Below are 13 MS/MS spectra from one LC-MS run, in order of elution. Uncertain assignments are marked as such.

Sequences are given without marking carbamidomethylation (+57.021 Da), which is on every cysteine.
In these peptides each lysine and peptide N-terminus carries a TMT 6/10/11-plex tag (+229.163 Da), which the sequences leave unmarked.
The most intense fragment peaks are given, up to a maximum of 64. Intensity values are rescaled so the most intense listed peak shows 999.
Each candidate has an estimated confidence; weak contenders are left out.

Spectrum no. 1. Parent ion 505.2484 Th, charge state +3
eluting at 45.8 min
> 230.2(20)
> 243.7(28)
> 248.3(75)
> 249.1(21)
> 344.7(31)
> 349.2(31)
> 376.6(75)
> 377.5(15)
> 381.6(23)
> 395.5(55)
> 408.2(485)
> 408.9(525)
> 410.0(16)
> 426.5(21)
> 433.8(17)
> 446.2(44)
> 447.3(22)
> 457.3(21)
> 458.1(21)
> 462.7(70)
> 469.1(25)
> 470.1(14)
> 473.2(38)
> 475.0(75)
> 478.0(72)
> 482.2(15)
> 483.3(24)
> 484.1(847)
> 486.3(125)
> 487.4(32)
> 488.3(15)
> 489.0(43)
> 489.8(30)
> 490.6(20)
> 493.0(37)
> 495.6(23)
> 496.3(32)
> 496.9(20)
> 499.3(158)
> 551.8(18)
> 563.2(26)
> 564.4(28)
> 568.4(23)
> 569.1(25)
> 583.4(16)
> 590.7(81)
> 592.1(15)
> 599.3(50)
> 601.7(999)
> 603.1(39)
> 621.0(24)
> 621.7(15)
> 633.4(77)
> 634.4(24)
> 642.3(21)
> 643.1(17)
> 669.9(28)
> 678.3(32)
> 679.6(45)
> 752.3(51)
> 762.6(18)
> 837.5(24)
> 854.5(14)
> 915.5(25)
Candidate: VM[Oxidation]M[Oxidation]EYIHSSR, probability 90%
PTMs: oxidation on M2 and oxidation on M3
Molecular formula: C61[13C]4H105N16[15N]O20S2
Calculated mass: 1512.7268 Da
Matched intensity: 10%
Source protein: Ribosomal protein L19 (PAPYR_10548, A0ABQ8U7J0)
Measured neutral mass: 1512.723 Da
Fragment assignments: 349.2: y3, 446.2: y7(2+), 486.3: y4, 487.4: y4+i, 499.3: parent-H2O(3+), 599.3: y5, 752.3: b4, 915.5: b5

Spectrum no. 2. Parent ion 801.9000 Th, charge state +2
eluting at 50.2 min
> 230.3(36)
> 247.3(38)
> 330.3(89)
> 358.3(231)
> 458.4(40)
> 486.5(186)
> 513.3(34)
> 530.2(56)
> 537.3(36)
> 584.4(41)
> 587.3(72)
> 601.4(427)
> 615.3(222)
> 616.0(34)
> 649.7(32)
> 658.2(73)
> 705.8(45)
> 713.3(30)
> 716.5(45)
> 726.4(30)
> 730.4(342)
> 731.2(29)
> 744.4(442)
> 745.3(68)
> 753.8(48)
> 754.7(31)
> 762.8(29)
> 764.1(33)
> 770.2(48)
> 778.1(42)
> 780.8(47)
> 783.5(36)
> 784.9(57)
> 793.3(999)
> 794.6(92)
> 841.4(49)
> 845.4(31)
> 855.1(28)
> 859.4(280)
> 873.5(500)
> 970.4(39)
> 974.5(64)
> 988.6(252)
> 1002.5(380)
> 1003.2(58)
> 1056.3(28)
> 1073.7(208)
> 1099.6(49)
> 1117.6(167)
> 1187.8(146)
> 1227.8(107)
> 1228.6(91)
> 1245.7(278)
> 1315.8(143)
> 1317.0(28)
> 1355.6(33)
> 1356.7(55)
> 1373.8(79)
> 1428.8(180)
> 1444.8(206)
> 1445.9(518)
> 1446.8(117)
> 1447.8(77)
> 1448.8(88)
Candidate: QQEEEEANQLR, probability 99%
PTMs: only the fixed ones
Molecular formula: C62[13C]4H108N19[15N]O26
Calculated mass: 1601.7848 Da
Matched intensity: 75%
Source protein: Cilia- and flagella-associated protein 53 (PAPYR_8859, A0ABQ8UC68)
Measured neutral mass: 1601.785 Da
Fragment assignments: 330.3: a1, 358.3: b1, 458.4: a2, 486.5: b2, 513.3: y4-NH3, 584.4: y5-NH3, 587.3: a3, 601.4: y5, 615.3: b3, 713.3: y6-NH3, 716.5: a4, 726.4: b4-H2O, 730.4: y6, 731.2: y6+i, 744.4: b4, 745.3: b4+i, 793.3: parent-H2O(2+), 841.4: y7-H2O, 859.4: y7, 873.5: b5, 970.4: y8-H2O, 974.5: a6, 988.6: y8, 1002.5: b6, 1073.7: b7, 1099.6: y9-H2O, 1117.6: y9, 1187.8: b8, 1227.8: y10-H2O, 1228.6: y10-H2O+i, 1245.7: y10, 1315.8: b9, 1317.0: b9+i, 1428.8: b10

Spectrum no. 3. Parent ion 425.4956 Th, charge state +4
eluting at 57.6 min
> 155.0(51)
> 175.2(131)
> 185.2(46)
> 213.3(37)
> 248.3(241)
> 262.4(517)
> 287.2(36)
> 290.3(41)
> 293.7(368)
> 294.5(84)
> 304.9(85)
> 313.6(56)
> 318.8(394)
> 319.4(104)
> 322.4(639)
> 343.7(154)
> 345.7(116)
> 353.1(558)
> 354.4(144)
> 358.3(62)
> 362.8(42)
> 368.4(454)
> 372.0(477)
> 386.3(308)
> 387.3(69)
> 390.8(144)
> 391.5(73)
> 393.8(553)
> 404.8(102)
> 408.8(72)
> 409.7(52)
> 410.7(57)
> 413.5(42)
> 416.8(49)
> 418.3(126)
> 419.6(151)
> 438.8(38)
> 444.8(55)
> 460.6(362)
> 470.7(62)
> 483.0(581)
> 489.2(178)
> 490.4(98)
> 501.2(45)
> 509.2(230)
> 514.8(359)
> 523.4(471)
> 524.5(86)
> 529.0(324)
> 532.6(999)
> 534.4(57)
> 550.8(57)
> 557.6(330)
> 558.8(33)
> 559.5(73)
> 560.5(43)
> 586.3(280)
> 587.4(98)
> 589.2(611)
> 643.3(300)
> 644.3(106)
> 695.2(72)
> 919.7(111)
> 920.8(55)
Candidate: GVHLVLAHGPAQDR, probability 99%
PTMs: only the fixed ones
Molecular formula: C72[13C]4H124N23[15N]O20
Calculated mass: 1697.9528 Da
Matched intensity: 73%
Source protein: Cap-specific mRNA (nucleoside-2'-O-)-methyltransferase 1 (PAPYR_288, A0ABQ8UWT4)
Measured neutral mass: 1697.953 Da
Fragment assignments: 175.2: y1, 262.4: b3(2+), 287.2: b1, 290.3: y2, 293.7: y5(2+), 318.8: b4(2+), 322.4: y9(3+) or y6(2+), 353.1: b8(3+), 358.3: a2, 368.4: b5(2+), 372.0: b9(3+), 386.3: b2, 387.3: b2+i, 390.8: y7(2+), 418.3: y3, 460.6: b7(2+), 483.0: y9(2+), 489.2: y4, 509.2: b13(3+), 523.4: b3 or y10-H2O(2+), 529.0: b8(2+), 532.6: y10(2+), 557.6: b9(2+), 586.3: y5, 587.4: y5+i, 589.2: y11(2+), 643.3: y6, 644.3: y6+i, 919.7: b7, 920.8: b7+i

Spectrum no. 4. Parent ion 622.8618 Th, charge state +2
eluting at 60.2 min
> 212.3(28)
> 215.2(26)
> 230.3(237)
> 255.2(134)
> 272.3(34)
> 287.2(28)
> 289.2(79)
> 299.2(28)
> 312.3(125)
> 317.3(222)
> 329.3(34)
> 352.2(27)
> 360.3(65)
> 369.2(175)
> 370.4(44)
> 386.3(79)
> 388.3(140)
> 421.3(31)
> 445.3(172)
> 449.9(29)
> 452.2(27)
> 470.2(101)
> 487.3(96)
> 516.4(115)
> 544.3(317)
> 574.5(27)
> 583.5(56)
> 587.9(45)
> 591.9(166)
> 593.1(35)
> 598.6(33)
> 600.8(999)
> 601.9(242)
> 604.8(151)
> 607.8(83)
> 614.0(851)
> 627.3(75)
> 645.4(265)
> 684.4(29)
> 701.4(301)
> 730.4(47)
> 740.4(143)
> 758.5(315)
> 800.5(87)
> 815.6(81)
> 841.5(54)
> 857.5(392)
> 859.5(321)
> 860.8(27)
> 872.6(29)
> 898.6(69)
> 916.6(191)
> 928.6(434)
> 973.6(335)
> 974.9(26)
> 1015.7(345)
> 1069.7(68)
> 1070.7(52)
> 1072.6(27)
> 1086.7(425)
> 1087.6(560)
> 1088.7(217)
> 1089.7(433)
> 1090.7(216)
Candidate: SAGVTITGGPR, probability 99%
PTMs: only the fixed ones
Molecular formula: C50[13C]4H94N15[15N]O17
Calculated mass: 1243.7087 Da
Matched intensity: 53%
Source protein: Outer membrane protein (PAPYR_5865, A0ABQ8UGU1)
Measured neutral mass: 1243.709 Da
Fragment assignments: 255.2: y2-NH3, 272.3: y2, 289.2: a1, 312.3: y3-NH3, 317.3: b1, 329.3: y3, 360.3: a2, 369.2: y4-NH3, 370.4: y4-NH3+i, 386.3: y4, 388.3: b2, 445.3: b3, 487.3: y5, 516.4: a4, 544.3: b4, 614.0: parent-H2O(2+), 645.4: b5, 684.4: y7-NH3, 701.4: y7, 740.4: b6-H2O, 758.5: b6, 800.5: y8, 841.5: b7-H2O, 857.5: y9, 859.5: b7, 898.6: b8-H2O, 916.6: b8, 928.6: y10, 973.6: b9

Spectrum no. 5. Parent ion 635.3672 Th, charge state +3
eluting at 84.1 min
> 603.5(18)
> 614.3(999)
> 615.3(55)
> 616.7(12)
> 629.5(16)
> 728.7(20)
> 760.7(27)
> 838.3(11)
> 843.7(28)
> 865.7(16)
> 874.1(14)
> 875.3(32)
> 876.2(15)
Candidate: GEGCAVM[Oxidation]VLKPLR, probability 60%
Measured neutral mass: 1903.080 Da
Fragment assignments: 760.7: b10(2+)

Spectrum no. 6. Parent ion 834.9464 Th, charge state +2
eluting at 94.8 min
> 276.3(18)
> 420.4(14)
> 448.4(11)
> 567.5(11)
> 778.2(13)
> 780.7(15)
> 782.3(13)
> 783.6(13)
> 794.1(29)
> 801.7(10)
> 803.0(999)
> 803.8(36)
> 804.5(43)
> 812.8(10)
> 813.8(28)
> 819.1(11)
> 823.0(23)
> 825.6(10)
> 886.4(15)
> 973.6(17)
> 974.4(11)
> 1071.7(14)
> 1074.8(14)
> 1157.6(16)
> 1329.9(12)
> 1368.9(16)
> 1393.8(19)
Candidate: AFM[Oxidation]TSPVTAIETR, probability 90%
PTMs: oxidation on M3
Molecular formula: C70[13C]4H122N17[15N]O23S
Calculated mass: 1667.8755 Da
Matched intensity: 3%
Source protein: protein disulfide-isomerase (PAPYR_2003, A0ABQ8UVN5)
Measured neutral mass: 1667.878 Da
Fragment assignments: 276.3: y2, 1393.8: b11

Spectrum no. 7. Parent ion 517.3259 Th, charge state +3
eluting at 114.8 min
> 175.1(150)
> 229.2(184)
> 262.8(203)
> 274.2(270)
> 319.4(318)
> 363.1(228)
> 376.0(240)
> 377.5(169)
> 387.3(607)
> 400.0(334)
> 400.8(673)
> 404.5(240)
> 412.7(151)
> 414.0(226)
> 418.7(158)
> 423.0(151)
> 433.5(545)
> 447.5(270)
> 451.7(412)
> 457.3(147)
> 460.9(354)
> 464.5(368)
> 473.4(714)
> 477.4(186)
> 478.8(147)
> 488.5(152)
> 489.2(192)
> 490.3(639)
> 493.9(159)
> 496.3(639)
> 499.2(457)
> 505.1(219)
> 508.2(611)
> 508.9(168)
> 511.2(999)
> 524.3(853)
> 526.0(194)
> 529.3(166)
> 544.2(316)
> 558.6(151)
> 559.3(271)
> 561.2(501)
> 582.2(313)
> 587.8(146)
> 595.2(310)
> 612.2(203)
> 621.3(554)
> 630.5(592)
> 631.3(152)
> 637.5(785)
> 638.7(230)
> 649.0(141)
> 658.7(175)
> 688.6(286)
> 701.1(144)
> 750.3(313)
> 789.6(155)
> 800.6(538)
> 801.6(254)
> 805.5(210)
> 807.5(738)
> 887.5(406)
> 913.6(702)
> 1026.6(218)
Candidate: AEVTLGLLHIVR, probability 99%
PTMs: only the fixed ones
Molecular formula: C68[13C]4H125N18[15N]O18
Calculated mass: 1548.9555 Da
Matched intensity: 42%
Source protein: Protein kinase domain-containing protein (PAPYR_8193, A0ABQ8UB73)
Measured neutral mass: 1548.956 Da
Fragment assignments: 175.1: y1, 262.8: y4(2+), 274.2: y2, 319.4: y5(2+), 376.0: y6(2+), 387.3: y3, 400.8: b6(2+), 404.5: y7(2+), 457.3: b7(2+), 460.9: y8(2+), 524.3: y4, 529.3: b3, 561.2: y10(2+), 630.5: b4, 631.3: b4+i, 637.5: y5, 638.7: y5+i, 688.6: b11(2+), 800.6: b6, 801.6: b6+i, 807.5: y7, 913.6: b7, 1026.6: b8

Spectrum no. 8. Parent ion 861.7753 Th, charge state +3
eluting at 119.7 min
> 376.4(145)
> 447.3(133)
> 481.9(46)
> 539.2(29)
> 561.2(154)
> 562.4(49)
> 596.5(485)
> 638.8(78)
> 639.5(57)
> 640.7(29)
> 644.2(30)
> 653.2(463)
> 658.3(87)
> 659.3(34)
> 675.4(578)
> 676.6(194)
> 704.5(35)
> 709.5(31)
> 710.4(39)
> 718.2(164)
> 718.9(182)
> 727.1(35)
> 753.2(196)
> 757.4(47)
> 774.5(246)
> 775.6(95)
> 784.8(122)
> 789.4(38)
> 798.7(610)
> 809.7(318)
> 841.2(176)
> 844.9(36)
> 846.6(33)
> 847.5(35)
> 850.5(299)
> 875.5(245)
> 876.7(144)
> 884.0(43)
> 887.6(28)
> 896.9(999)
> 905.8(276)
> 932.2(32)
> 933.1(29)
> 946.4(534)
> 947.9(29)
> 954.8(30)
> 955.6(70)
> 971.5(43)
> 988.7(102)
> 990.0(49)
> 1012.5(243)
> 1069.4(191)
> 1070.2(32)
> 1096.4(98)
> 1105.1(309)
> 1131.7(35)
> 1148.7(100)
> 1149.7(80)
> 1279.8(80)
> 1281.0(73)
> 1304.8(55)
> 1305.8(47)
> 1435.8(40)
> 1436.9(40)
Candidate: FYLGHDNDIMCLTVNNAK, probability 99%
PTMs: only the fixed ones
Molecular formula: C108[13C]8H181N27[15N]2O33S2
Calculated mass: 2582.3027 Da
Matched intensity: 73%
Source protein: 77 kDa echinoderm microtubule-associated protein (PAPYR_3191, A0ABQ8UN01)
Measured neutral mass: 2582.304 Da
Fragment assignments: 376.4: y1, 447.3: y2, 481.9: b6(2+), 561.2: y3, 562.4: y3+i, 596.5: b8(2+), 653.2: b9(2+), 658.3: y4-NH3, 659.3: y4-NH3+i, 675.4: y4, 676.6: y4+i, 709.5: b10-H2O(2+), 710.4: b4, 718.2: b10(2+), 757.4: y5-NH3, 774.5: y5, 775.6: y5+i, 789.4: b11-H2O(2+), 798.7: b11(2+), 847.5: b5, 875.5: y6, 876.7: y6+i, 896.9: b13-H2O(2+) or b13-NH3(2+), 905.8: b13(2+), 946.4: b14-H2O(2+) or b14-NH3(2+), 988.7: y7, 1012.5: b15(2+), 1069.4: b16(2+), 1131.7: y8-NH3, 1148.7: y8, 1149.7: y8+i, 1279.8: y9, 1304.8: b9, 1305.8: b9+i, 1435.8: b10, 1436.9: b10+i

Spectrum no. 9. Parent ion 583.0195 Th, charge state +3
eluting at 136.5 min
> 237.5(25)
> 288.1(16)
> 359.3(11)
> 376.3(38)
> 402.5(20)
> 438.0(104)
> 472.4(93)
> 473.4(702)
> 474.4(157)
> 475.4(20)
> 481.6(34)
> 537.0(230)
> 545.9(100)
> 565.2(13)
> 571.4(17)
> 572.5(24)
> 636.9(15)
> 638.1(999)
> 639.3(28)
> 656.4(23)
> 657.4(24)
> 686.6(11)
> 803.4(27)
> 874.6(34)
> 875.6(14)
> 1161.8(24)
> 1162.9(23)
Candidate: ELIAFASEAIPK, probability 99%
PTMs: only the fixed ones
Molecular formula: C76[13C]8H137N15[15N]2O22
Calculated mass: 1746.0333 Da
Matched intensity: 95%
Source protein: Ectonucleoside triphosphate diphosphohydrolase 1 (PAPYR_5745, A0ABQ8UH14)
Measured neutral mass: 1746.037 Da
Fragment assignments: 237.5: y2(2+), 376.3: y1, 438.0: b6(2+), 472.4: b2 or b7-H2O(2+), 473.4: y2, 474.4: y2+i, 481.6: b7(2+), 537.0: b8-H2O(2+), 545.9: b8(2+), 572.5: b9-H2O(2+), 638.1: b10(2+), 656.4: b4, 657.4: y4, 803.4: b5, 874.6: b6, 875.6: b6+i, 1161.8: b9, 1162.9: b9+i

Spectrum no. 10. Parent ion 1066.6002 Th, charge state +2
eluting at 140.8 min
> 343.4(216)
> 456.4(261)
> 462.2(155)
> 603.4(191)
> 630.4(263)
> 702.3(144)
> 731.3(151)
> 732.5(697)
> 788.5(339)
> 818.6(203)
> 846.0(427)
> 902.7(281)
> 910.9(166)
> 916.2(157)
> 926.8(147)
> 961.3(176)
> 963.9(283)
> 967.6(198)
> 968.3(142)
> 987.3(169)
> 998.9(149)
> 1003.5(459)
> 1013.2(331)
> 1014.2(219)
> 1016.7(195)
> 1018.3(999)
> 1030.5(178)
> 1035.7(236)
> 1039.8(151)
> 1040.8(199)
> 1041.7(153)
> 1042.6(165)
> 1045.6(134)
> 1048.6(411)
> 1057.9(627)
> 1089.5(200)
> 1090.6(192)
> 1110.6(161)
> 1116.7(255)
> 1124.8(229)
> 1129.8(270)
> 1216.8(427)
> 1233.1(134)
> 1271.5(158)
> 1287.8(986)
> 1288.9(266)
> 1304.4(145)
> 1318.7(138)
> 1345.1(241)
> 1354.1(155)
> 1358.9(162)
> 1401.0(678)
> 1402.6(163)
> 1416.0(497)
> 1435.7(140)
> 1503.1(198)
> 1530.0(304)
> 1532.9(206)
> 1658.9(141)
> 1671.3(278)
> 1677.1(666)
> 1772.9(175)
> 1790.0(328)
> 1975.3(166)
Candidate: LIFEIGNLSQASPATVSR, probability 99%
PTMs: only the fixed ones
Molecular formula: C92[13C]4H159N24[15N]O29
Calculated mass: 2131.1840 Da
Matched intensity: 54%
Source protein: Dynein heavy chain 17 (PAPYR_7802, A0ABQ8UEL3)
Measured neutral mass: 2131.186 Da
Fragment assignments: 343.4: b1, 456.4: b2, 462.2: y4, 603.4: b3, 630.4: y6, 732.5: b4, 788.5: y8, 902.7: b6, 1003.5: y10, 1016.7: b7, 1057.9: parent-H2O(2+), 1116.7: y11, 1129.8: b8, 1216.8: b9, 1287.8: y13, 1288.9: y13+i, 1345.1: b10, 1401.0: y14, 1416.0: b11, 1503.1: b12, 1530.0: y15, 1658.9: y16-H2O, 1671.3: b14, 1677.1: y16, 1772.9: y17-NH3, 1790.0: y17

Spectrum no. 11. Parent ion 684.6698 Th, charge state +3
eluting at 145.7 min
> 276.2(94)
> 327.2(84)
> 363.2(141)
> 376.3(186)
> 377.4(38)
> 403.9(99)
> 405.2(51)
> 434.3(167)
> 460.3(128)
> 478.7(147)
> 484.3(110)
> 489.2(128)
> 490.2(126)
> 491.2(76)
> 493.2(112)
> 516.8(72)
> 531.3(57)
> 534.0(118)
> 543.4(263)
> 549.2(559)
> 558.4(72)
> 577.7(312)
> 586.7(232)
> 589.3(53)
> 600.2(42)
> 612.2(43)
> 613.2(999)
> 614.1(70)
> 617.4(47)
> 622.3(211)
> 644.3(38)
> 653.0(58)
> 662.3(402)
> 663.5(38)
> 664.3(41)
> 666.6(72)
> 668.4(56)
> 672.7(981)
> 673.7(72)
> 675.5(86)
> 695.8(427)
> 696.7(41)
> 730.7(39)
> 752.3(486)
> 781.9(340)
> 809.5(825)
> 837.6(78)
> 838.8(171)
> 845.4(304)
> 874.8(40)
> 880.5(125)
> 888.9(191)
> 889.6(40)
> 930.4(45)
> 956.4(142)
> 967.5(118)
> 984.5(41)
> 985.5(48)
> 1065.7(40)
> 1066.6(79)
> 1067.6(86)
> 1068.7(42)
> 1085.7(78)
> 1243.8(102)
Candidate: MIDYGFESAFLDASTR, probability 99%
PTMs: only the fixed ones
Molecular formula: C89[13C]4H139N20[15N]O29S
Calculated mass: 2050.9873 Da
Matched intensity: 64%
Source protein: adenosine deaminase (PAPYR_4924, A0ABQ8UL16)
Measured neutral mass: 2050.988 Da
Fragment assignments: 276.2: y2, 363.2: y3, 434.3: y4, 478.7: b6(2+), 484.3: y9(2+), 531.3: y5-H2O, 543.4: b7(2+), 549.2: y5, 577.7: b8-H2O(2+), 586.7: b8(2+), 589.3: b3, 613.2: b9-H2O(2+) or y11-H2O(2+), 622.3: y11(2+) or b9(2+), 644.3: y6-H2O, 662.3: y6, 663.5: y6+i, 695.8: b10(2+), 752.3: b11(2+) or b4, 809.5: y7 or b5, 845.4: b13(2+), 880.5: y8, 888.9: b14(2+), 930.4: b15-H2O(2+), 956.4: b6, 967.5: y9, 1067.6: b7-H2O, 1068.7: b7-H2O+i, 1085.7: b7, 1243.8: y11 or b9

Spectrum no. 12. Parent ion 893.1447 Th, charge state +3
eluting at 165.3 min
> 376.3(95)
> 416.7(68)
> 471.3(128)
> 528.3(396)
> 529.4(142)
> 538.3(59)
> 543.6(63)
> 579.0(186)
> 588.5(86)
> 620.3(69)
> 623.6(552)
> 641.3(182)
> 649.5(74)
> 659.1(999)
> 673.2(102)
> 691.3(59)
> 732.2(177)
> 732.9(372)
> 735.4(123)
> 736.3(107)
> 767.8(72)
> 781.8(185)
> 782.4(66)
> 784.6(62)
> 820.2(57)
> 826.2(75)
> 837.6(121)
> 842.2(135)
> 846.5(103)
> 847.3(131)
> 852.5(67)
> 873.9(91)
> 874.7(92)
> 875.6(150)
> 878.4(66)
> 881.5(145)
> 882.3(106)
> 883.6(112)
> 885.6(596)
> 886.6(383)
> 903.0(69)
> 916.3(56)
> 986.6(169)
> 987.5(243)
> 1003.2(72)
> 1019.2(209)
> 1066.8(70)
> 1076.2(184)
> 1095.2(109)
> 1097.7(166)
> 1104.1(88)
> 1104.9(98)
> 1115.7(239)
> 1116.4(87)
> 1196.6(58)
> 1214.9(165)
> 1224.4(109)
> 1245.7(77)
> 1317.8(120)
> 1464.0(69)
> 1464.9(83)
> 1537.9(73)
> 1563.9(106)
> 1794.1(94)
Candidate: GYLGDPGLTAAAFVETPFLGPAAGR, probability 90%
PTMs: only the fixed ones
Molecular formula: C121[13C]4H190N29[15N]O35
Calculated mass: 2676.4114 Da
Matched intensity: 59%
Source protein: Tyrocidine synthase 3 (PAPYR_10836, A0ABQ8UAR8)
Measured neutral mass: 2676.412 Da
Fragment assignments: 471.3: y5, 528.3: y6, 529.4: y6+i, 620.3: b4, 623.6: b11(2+), 641.3: y7, 659.1: b12(2+), 732.9: b13(2+), 735.4: b5, 781.8: b14(2+), 837.6: b15-H2O(2+), 846.5: b15(2+), 885.6: y9, 886.6: y9+i, 986.6: y10, 1019.2: b18(2+), 1066.8: b19-H2O(2+), 1095.2: b20-H2O(2+), 1097.7: y11-H2O, 1104.1: b20(2+), 1115.7: y11, 1214.9: b23-H2O(2+) or y12, 1245.7: b11, 1464.0: b13

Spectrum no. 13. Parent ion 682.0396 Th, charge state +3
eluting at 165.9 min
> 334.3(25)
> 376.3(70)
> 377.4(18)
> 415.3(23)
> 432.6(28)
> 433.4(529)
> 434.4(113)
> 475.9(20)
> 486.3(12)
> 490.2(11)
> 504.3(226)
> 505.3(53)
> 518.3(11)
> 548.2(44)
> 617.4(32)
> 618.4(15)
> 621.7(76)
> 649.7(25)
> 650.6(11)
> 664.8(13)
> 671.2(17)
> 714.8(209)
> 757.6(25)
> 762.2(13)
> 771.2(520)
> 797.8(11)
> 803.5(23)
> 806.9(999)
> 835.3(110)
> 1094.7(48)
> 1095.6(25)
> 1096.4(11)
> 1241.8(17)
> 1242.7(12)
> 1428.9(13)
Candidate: FLMMENVFGEIAGK, probability 99%
PTMs: only the fixed ones
Molecular formula: C88[13C]8H152N18[15N]2O24S2
Calculated mass: 2043.0939 Da
Matched intensity: 61%
Source protein: Nucleolar protein 9 (PAPYR_1844, A0ABQ8URE1)
Measured neutral mass: 2043.097 Da
Fragment assignments: 376.3: y1, 415.3: y2-H2O, 433.4: y2, 434.4: y2+i, 475.9: y7(2+), 504.3: y3, 505.3: y3+i, 548.2: b7(2+), 617.4: y4, 618.4: y4+i, 649.7: b9(2+), 714.8: b10(2+), 771.2: b11(2+), 803.5: y6, 835.3: b13(2+), 1094.7: b7, 1095.6: b7+i

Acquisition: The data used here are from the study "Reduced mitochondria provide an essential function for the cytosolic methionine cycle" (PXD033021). The sample analysed here came from Paratrimastix pyriformis. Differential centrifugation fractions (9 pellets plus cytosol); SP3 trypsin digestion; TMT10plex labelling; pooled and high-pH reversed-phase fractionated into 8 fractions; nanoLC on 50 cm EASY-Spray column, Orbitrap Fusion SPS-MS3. The sample: material: cells; tmt channels: differential centrifugation subcellular fractions (LOPIT). Digestion: trypsin. Spectra from Orbitrap Fusion, fragmentation method CID. Expect fragment mass errors of up to 0.5 m/z.